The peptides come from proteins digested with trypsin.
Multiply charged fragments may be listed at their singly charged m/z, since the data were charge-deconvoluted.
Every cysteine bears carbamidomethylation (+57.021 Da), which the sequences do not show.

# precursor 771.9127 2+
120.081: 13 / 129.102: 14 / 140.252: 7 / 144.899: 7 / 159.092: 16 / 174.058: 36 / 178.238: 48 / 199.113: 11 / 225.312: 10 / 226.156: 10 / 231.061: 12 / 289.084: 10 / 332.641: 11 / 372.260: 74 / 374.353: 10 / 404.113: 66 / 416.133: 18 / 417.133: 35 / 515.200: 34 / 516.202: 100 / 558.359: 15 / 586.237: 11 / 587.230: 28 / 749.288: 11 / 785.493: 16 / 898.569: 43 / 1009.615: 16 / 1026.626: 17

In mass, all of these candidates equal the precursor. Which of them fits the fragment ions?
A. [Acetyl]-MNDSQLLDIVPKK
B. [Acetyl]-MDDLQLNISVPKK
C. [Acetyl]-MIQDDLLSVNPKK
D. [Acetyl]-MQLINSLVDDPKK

B, namely [Acetyl]-MDDLQLNISVPKK.

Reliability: 0.99
Interpreted peaks: 372.260 y3 +PKK; 558.359 y5 +SV; 785.493 y7 +NI; 898.569 y8 +L; 1026.626 y9 +Q; 174.058 b1 +[Acetyl]-M; 289.084 b2 +D; 404.113 b3 +D; 129.102 y1-H2O; 1009.615 y9-NH3; 226.156 int. PK; 231.061 int. DD